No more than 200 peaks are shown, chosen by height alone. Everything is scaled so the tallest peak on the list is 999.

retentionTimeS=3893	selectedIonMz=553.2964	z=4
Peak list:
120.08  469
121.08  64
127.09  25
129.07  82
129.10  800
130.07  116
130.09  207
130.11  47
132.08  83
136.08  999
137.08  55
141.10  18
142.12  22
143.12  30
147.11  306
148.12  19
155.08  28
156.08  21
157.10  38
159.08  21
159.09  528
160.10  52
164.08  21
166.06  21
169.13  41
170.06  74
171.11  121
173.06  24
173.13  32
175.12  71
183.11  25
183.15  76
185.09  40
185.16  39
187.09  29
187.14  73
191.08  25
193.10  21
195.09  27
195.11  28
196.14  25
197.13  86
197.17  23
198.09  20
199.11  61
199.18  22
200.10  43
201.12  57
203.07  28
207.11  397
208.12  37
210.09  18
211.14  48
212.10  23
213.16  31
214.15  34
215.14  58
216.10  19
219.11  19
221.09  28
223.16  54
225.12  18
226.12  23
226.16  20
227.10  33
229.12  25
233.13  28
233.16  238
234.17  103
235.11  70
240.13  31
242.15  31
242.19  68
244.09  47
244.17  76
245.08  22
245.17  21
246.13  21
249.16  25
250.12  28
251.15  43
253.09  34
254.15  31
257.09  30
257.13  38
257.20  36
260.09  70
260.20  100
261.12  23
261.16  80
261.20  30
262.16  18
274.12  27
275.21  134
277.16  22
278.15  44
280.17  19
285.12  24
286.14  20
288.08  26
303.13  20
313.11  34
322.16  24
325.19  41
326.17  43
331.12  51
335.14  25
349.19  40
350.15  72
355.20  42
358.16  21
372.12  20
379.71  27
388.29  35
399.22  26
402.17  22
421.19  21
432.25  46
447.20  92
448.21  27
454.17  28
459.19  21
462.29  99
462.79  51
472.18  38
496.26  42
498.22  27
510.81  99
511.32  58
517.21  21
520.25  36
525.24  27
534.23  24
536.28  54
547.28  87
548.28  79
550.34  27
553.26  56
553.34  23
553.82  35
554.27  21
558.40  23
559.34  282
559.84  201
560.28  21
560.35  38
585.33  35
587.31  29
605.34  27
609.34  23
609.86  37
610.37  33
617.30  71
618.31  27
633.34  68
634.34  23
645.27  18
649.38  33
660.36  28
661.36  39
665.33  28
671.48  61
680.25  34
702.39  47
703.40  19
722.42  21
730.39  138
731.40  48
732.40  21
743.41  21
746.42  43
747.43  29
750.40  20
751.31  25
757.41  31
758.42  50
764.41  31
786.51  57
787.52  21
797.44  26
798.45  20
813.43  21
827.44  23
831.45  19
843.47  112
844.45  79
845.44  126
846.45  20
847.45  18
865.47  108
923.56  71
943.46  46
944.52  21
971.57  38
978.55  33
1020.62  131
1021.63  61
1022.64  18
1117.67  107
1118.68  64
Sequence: AYWSDGAQITPPHDLGIIKK - 99%
Formula: C102H156N26O29
Calculated monoisotopic mass: 2209.1532 Da
Precursor mass error: +1.5 ppm
Cleavages seen: 13 of 19
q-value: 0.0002
Species: Treponema denticola
Observed mass: 2209.156 Da
Peak assignments:
129.10 → y1-H2O
130.09 → y1-NH3
130.11 → y1-H2O+i
136.08 → imm. Y
137.08 → imm. Y+i
147.11 → y1
148.12 → y1+i
159.09 → imm. W
160.10 → imm. W+i
207.11 → a2
208.12 → a2+i
235.11 → b2
244.09 → int(DGA)
257.13 → int(GAQ)
257.20 → y2-H2O
260.09 → int(SDG)
275.21 → y2
286.14 → int(DLG)
331.12 → int(SDGA)
350.15 → int(PHD)
388.29 → y3
399.22 → int(DLGI)
421.19 → b3
447.20 → int(PPHD)
462.29 → y8(2+)
462.79 → y8(2+)+i
510.81 → y9(2+)
511.32 → y9(2+)+i
520.25 → int(PHDLG)
550.34 → y10-H2O(2+)
558.40 → y5
559.34 → y10(2+)
559.84 → y10(2+)+i
609.86 → y11(2+)
610.37 → y11(2+)+i
617.30 → int(PPHDLG)
618.31 → int(PPHDLG)+i
633.34 → int(PHDLGI)
634.34 → int(PHDLGI)+i
671.48 → y6
751.31 → b7
786.51 → y7
787.52 → y7+i
923.56 → y8
1020.62 → y9
1021.63 → y9+i
1022.64 → y9+2i
1117.67 → y10
1118.68 → y10+i

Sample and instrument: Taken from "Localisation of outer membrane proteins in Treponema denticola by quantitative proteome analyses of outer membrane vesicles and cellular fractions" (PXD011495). Source species: Treponema denticola ATCC 35405. Sample conditions: strain: ATCC 35405. Protein cleavage by trypsin. MS/MS acquired on Q Exactive.